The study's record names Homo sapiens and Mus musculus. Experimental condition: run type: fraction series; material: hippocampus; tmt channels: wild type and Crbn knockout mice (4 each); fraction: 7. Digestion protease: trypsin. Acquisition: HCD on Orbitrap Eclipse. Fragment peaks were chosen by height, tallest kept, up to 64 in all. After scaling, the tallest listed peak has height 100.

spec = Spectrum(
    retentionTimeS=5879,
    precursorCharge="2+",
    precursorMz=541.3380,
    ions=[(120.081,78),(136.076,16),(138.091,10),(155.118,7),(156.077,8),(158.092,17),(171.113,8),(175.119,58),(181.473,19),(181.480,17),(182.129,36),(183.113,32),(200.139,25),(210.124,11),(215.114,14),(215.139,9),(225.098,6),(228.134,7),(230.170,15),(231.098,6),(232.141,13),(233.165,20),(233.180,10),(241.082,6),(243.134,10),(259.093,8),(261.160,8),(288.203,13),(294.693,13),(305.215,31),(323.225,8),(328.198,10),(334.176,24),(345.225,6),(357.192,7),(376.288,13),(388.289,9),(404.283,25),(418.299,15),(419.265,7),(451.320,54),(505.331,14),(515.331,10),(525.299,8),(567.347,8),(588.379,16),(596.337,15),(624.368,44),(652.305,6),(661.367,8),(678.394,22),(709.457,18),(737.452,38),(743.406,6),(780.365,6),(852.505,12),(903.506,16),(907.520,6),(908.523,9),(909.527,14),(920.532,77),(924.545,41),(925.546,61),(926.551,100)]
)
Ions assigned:
136.08: Y immonium
158.09: y1-NH3
175.12: y1
215.11: y2-NH3
232.14: y2
305.22: intact tag
328.20: y3-NH3
334.18: YGL internal
345.23: y3
376.29: a1
404.28: b1
515.33: y5
567.35: b2
624.37: b3
661.37: y6-NH3
678.39: y6
709.46: a4
737.45: b4
Leading candidate: (tmtpro)-VYGLIGR (high)
Modified residues: a TMTpro tag on the N-terminus
Formula: C44[13C]7H85N11[15N]2O12
Calculated monoisotopic mass: 1080.6616 Da
Precursor mass error: -0.2 ppm
Matched intensity: 30%
Backbone bonds with an ion: 6 of 6
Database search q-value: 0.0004
Precursor neutral mass: 1080.661 Da
Residues the ladder does not order: none